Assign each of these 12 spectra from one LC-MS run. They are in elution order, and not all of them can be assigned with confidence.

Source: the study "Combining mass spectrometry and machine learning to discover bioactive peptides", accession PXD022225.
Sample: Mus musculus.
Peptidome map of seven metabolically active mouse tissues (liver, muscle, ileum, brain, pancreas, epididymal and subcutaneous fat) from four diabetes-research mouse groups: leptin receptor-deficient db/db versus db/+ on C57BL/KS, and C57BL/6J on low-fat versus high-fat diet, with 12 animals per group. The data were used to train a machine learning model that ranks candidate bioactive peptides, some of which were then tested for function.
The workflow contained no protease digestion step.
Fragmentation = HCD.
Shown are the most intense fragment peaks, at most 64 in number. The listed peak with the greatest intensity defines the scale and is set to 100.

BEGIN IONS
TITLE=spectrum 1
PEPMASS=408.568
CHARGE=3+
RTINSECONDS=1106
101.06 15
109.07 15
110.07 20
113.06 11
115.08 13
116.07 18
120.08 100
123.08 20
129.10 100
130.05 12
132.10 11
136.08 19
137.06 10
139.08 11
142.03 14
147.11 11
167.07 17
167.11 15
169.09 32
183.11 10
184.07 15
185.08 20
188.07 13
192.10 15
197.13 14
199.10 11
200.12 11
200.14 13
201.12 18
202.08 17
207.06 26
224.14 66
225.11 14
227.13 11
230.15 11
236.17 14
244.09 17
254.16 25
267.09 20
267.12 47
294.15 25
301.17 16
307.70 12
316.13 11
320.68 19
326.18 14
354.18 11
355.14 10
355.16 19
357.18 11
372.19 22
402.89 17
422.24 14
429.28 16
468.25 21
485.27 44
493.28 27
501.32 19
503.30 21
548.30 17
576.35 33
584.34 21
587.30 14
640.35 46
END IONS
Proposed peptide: KAGDLVFAKM[Oxidation]K (99%)
Calculated mass: 1222.6744 Da
Share of listed intensity explained: 46%
Bond coverage: 9 of 10
Interpreted peaks:
y1: 147.11
y2: 294.15
y3: 422.24
y4: 493.28
y5: 640.35
y5^2: 320.68
y10^2: 548.30
b2: 200.14
b4: 372.19
b5: 485.27
b6: 584.34
y1-H2O: 129.10
y2-CH4SO: 230.15
y4-CH4SO: 429.28
y5-CH4SO: 576.35
b2-NH3: 183.11
b4-H2O: 354.18
b4-NH3: 355.16
b5-NH3: 468.25
prec-NH3^3: 402.89
int. AGD: 244.09
int. AGDL: 357.18
Imm-F: 120.08

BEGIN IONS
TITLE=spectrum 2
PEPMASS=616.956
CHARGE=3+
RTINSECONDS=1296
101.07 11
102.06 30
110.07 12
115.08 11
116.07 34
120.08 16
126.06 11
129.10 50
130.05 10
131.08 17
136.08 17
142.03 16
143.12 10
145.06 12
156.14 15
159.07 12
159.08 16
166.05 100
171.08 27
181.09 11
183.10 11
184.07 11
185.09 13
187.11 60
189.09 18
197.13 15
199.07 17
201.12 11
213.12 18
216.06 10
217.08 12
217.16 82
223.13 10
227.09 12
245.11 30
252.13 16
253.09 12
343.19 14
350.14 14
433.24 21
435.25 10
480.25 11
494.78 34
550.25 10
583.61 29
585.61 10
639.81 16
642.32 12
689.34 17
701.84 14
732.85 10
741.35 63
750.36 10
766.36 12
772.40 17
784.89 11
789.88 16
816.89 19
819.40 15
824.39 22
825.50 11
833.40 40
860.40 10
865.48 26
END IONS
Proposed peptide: ESTENAPRTRLEDPSM[Oxidation] (90%)
Calculated mass: 1847.8320 Da
Share of listed intensity explained: 31%
Bond coverage: 7 of 15
Interpreted peaks:
y1: 166.05
y2: 253.09
y3: 350.14
y12^2: 701.84
y13^2: 766.36
y14^2: 816.89
y15^2: 860.40
b2: 217.08
b13^2: 750.36
y14-CH4SO^2: 784.89
b2-H2O: 199.07
b13-H2O^2: 741.35
b14-H2O^2: 789.88
b15-H2O^2: 833.40
a1: 102.06
a2: 189.09

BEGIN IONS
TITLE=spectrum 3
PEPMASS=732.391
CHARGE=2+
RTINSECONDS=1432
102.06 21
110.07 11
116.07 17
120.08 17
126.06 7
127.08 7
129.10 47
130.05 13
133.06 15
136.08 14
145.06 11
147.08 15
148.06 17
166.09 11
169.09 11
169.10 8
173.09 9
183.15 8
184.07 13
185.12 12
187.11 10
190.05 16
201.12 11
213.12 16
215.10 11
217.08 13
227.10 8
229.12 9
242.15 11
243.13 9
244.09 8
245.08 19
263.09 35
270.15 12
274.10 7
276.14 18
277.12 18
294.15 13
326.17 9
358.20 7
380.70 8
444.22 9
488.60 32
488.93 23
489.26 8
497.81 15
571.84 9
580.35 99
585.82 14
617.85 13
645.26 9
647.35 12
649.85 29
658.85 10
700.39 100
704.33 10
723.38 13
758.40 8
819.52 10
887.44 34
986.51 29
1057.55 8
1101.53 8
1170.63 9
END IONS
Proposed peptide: [Acetyl]-M[Oxidation]DPKDRKKIQF (99%)
Calculated mass: 1462.7602 Da
Share of listed intensity explained: 37%
Bond coverage: 6 of 10
Interpreted peaks:
y1: 166.09
y2: 294.15
y6: 819.52
y9^2: 580.35
b1: 190.05
b5: 645.26
b8: 1057.55
b9: 1170.63
b9^2: 585.82
b10^2: 649.85
y2-H2O: 276.14
y2-NH3: 277.12
y9-NH3^2: 571.84
prec-CH4SO^2: 700.39
prec-H2O^2: 723.38
Imm-F: 120.08

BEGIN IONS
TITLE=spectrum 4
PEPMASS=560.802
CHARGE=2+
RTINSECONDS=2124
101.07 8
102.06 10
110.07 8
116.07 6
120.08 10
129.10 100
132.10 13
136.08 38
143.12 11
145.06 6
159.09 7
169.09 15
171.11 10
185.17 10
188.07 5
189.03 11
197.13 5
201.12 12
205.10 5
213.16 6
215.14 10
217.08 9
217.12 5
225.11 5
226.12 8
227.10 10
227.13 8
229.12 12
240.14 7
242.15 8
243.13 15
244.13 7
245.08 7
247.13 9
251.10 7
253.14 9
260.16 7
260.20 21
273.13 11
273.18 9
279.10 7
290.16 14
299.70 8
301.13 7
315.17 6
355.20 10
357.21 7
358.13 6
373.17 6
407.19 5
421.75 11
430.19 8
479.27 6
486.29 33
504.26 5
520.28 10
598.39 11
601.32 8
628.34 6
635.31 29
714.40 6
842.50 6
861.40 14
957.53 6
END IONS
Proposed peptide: YDKIDPEKL (99%)
Calculated mass: 1119.5812 Da
Share of listed intensity explained: 35%
Bond coverage: 7 of 8
Interpreted peaks:
y1: 132.10
y2: 260.20
y4: 486.29
y5: 601.32
y6: 714.40
y7: 842.50
y7^2: 421.75
y8: 957.53
y8^2: 479.27
b2: 279.10
b3: 407.19
b4: 520.28
b5: 635.31
b7: 861.40
a2: 251.10
int. PEK: 355.20
int. DKI: 357.21
Imm-E: 102.06
Imm-Y: 136.08

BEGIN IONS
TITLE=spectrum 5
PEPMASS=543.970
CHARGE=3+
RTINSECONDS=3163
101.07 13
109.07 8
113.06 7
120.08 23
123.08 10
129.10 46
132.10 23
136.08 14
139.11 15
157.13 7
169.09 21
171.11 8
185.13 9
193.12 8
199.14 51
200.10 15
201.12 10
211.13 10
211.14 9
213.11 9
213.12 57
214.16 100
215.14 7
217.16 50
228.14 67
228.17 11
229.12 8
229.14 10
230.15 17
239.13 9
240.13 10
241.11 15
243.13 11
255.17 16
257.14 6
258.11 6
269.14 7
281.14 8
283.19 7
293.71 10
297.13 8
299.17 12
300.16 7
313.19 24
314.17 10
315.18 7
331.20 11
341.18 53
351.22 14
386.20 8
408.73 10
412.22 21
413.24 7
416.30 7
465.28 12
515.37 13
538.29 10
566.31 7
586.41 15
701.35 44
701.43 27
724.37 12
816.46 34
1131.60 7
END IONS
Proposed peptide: KEQISDIDDAVRKL (99%)
Calculated mass: 1628.8733 Da
Share of listed intensity explained: 25%
Bond coverage: 9 of 13
Interpreted peaks:
y1: 132.10
y3: 416.30
y4: 515.37
y5: 586.41
y5^2: 293.71
y6: 701.43
y6^2: 351.22
y7: 816.46
y7^2: 408.73
y8^2: 465.28
y10: 1131.60
y10^2: 566.31
b3: 386.20
b6: 701.35
b2-H2O: 240.13
a2: 230.15
prec-NH3^3: 538.29
Imm-Q: 101.07

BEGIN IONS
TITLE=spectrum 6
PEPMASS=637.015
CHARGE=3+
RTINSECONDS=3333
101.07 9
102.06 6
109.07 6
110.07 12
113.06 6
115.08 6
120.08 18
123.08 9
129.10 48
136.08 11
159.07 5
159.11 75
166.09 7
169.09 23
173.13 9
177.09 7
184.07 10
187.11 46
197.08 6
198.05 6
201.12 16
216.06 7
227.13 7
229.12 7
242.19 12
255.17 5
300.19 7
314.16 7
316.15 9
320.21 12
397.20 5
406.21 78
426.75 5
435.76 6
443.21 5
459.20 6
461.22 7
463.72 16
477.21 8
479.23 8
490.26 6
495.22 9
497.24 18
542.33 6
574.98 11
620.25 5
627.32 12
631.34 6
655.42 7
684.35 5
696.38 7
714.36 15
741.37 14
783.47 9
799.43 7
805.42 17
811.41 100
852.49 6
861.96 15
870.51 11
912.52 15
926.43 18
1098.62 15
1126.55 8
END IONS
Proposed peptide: SVLKNLQSLDPSHRISD (99%)
Calculated mass: 1908.0065 Da
Share of listed intensity explained: 67%
Bond coverage: 12 of 16
Interpreted peaks:
y4: 490.26
y5: 627.32
y5^2: 314.16
y6: 714.36
y7: 811.41
y7^2: 406.21
y8: 926.43
y8^2: 463.72
y10: 1126.55
y12^2: 684.35
y13^2: 741.37
y14^2: 805.42
y15^2: 861.96
y15^3: 574.98
b2: 187.11
b3: 300.19
b5: 542.33
b6: 655.42
b7: 783.47
b8: 870.51
b8^2: 435.76
b10: 1098.62
y3-H2O: 316.15
y7-H2O^2: 397.20
b8-H2O: 852.49
b8-H2O^2: 426.75
a2: 159.11
prec-NH3^3: 631.34
int. SL-CO: 173.13
int. SL: 201.12
int. LD: 229.12
int. LK: 242.19
Imm-Q: 101.07
Imm-H: 110.07

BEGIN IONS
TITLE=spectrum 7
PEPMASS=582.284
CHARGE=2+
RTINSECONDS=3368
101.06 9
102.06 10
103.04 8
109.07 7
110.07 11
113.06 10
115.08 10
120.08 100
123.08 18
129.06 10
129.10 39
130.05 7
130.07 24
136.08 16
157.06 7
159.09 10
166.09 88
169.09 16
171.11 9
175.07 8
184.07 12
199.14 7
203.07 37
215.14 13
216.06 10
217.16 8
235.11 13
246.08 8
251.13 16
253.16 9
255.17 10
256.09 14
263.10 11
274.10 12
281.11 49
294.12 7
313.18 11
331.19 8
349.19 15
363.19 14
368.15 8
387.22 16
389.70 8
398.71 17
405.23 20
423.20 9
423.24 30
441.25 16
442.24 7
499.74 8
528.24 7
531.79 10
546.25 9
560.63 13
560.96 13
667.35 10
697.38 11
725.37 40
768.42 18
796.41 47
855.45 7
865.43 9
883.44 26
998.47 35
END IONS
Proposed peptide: TPRSPWASDF (99%)
Calculated mass: 1162.5407 Da
Share of listed intensity explained: 54%
Bond coverage: 5 of 9
Interpreted peaks:
y1: 166.09
y2: 281.11
y3: 368.15
b4: 442.24
b6: 725.37
b6^2: 363.19
b7: 796.41
b7^2: 398.71
b8: 883.44
b9: 998.47
b9^2: 499.74
y2-H2O: 263.10
b7-H2O^2: 389.70
b8-H2O: 865.43
a2: 171.11
a6: 697.38
a7: 768.42
a8: 855.45
int. SD-CO: 175.07
int. SD: 203.07
int. ASD-H2O: 256.09
int. ASD: 274.10
Imm-F: 120.08
Imm-W: 159.09

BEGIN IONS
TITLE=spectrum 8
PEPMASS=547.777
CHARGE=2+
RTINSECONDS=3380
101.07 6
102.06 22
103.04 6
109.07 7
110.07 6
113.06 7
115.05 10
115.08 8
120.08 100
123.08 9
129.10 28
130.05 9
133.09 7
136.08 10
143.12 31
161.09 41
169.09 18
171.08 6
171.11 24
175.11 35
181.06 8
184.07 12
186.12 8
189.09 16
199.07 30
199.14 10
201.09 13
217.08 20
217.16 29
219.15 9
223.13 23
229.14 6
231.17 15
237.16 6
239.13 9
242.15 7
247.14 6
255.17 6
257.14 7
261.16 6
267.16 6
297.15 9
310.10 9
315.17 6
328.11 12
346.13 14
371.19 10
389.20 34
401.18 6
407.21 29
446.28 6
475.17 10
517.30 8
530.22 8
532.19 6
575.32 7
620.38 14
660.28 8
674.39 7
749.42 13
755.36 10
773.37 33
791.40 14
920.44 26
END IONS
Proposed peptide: [Acetyl]-SSEEGKLFVG (99%)
Calculated mass: 1093.5292 Da
Share of listed intensity explained: 44%
Bond coverage: 8 of 9
Interpreted peaks:
y2: 175.11
y6: 620.38
y7: 749.42
b1: 130.05
b2: 217.08
b3: 346.13
b4: 475.17
b5: 532.19
b6: 660.28
b7: 773.37
b8: 920.44
b2-H2O: 199.07
b3-H2O: 328.11
b7-H2O: 755.36
a1: 102.06
a2: 189.09
int. GK: 186.12
int. FV-CO: 219.15
int. FV: 247.14
int. LF: 261.16
int. EGK: 315.17
int. GKLF: 446.28
Imm-F: 120.08

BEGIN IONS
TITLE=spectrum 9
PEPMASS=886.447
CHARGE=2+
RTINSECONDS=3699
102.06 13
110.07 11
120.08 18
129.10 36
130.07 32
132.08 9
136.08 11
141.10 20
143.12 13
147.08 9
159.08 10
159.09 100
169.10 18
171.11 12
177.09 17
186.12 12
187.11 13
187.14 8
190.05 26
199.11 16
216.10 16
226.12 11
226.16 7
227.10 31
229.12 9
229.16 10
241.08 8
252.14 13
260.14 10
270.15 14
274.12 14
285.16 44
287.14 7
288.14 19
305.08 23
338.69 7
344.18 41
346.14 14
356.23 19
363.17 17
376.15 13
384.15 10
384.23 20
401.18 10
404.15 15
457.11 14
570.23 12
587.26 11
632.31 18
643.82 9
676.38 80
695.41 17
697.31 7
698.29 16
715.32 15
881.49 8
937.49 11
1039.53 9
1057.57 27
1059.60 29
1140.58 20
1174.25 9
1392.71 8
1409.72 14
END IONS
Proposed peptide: TGGANWQPKVTPATWSA (99%)
Calculated mass: 1770.8689 Da
Share of listed intensity explained: 32%
Bond coverage: 10 of 16
Interpreted peaks:
y2: 177.09
y3: 363.17
y6: 632.31
y10: 1057.57
b2: 159.08
b3: 216.10
b4: 287.14
b5: 401.18
b6: 587.26
b7: 715.32
b10: 1039.53
b11: 1140.58
b14: 1409.72
b5-NH3: 384.15
b6-NH3: 570.23
b7-H2O: 697.31
b7-NH3: 698.29
int. TPA-H2O: 252.14
int. TPA: 270.15
Imm-W: 159.09

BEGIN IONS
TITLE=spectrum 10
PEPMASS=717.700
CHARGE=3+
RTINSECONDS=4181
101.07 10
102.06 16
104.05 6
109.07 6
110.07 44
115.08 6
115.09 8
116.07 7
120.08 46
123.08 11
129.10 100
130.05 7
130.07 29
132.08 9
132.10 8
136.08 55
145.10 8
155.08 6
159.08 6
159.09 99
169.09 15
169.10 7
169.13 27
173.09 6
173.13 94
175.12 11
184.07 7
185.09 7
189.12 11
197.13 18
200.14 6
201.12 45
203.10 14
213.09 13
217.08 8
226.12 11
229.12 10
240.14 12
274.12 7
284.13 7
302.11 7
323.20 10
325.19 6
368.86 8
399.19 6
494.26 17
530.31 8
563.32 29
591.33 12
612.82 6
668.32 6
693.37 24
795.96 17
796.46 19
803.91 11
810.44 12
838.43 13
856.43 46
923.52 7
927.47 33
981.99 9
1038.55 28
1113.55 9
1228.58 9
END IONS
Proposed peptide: SLSEKPPAIDWAYYRANVA (90%)
Calculated mass: 2150.0797 Da
Share of listed intensity explained: 50%
Bond coverage: 10 of 18
Interpreted peaks:
y2: 189.12
y5: 530.31
y6: 693.37
y7: 856.43
y8: 927.47
y9: 1113.55
y10: 1228.58
y14^2: 803.91
b2: 201.12
b8: 810.44
b9: 923.52
b10: 1038.55
b11^2: 612.82
b17^2: 981.99
b4-H2O: 399.19
a2: 173.13
int. PA: 169.10
int. SE: 217.08
int. ID: 229.12
int. DW-CO: 274.12
int. DW: 302.11
int. PPAID: 494.26
Imm-E: 102.06
Imm-Y: 136.08
Imm-W: 159.09

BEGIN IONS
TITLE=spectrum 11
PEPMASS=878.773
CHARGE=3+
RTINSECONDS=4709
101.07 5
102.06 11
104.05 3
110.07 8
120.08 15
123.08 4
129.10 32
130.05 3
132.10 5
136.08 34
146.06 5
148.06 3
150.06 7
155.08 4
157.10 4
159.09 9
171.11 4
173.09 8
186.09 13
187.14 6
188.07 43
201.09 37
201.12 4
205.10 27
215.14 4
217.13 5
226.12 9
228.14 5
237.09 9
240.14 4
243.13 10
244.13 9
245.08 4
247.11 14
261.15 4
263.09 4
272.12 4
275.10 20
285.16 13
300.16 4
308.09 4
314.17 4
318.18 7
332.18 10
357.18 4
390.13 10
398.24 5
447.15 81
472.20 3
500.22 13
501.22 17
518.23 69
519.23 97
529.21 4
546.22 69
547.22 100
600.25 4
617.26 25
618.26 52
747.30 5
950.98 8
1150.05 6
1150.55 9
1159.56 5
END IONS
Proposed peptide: ANVLVTQRKGNFFM[Oxidation]GGSDGGYTIW (60%) or another sequence or form (40%)
Interpreted peaks:
y1: 205.10
y2: 318.18
b2: 186.09
b3: 285.16
b4: 398.24
b22-H2O^2: 1150.05
b22-NH3^2: 1150.55
Imm-Q: 101.07
Imm-M: 104.05
Imm-F: 120.08
Imm-Y: 136.08
Imm-W: 159.09

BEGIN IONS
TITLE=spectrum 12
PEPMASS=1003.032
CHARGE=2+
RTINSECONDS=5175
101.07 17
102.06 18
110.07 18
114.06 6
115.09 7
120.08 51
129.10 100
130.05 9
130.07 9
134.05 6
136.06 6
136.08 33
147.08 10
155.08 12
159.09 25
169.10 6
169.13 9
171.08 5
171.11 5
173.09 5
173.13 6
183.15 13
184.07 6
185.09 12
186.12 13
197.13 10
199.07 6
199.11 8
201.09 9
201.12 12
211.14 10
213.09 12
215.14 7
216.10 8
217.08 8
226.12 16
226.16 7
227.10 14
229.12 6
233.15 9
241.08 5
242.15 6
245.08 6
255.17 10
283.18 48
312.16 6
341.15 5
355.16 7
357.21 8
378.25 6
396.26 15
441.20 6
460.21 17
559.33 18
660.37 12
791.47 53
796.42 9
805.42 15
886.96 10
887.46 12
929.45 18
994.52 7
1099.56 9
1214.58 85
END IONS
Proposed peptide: RPSSISWDGLDPGKLYTL (90%)
Calculated mass: 2004.0316 Da
Share of listed intensity explained: 40%
Bond coverage: 5 of 17
Interpreted peaks:
y2: 233.15
y7: 791.47
b8: 929.45
b10: 1099.56
b11: 1214.58
b15^2: 805.42
b16^2: 886.96
y2-H2O: 215.14
b7-H2O: 796.42
int. PGK: 283.18
int. PGKL: 396.26
int. PGKLY: 559.33
int. PGKLYT: 660.37
Imm-Y: 136.08
Imm-W: 159.09
b16^2 isotope: 887.46